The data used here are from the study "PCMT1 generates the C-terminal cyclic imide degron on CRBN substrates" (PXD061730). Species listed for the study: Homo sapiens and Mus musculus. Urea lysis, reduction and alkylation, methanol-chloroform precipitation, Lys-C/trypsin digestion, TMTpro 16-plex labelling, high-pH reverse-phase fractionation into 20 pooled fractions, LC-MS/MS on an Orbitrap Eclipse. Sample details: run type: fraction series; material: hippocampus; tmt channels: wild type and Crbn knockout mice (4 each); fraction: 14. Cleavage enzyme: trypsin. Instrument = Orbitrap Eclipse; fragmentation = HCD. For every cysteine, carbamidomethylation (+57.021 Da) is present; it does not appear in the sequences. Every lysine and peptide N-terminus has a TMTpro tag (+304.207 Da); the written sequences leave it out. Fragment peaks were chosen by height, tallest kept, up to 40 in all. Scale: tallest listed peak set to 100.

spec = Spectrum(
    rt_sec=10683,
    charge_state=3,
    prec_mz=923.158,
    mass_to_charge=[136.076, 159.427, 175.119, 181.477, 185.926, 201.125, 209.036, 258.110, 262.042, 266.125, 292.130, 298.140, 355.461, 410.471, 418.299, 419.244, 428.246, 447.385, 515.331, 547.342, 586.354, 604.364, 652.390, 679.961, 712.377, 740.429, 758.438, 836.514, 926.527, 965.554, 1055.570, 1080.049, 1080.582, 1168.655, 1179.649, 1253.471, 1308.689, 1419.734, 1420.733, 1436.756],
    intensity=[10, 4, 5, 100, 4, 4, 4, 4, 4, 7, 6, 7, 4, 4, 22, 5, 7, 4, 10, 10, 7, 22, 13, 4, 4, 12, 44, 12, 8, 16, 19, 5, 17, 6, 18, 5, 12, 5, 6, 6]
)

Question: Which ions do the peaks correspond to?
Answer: 136.08: Imm-Y; 175.12: y1; 258.11: internal QE; 266.13: internal HQ; 292.13: internal YQ; 298.14: internal PAE; 418.30: b1; 515.33: y4; 547.34: b2; 586.35: b3-H2O; 604.36: b3; 652.39: y5; 740.43: b5-H2O; 758.44: b5; 836.51: y7; 926.53: b7; 965.55: y8; 1055.57: b8; 1080.58: y9; 1168.66: b9; 1179.65: y10; 1308.69: y11; 1419.73: y12-NH3; 1420.73: y12-NH3 iso1; 1436.76: y12

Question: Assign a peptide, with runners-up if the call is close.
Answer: {"LEGPGPAELYQEVDEAIHQLVR": 0.99}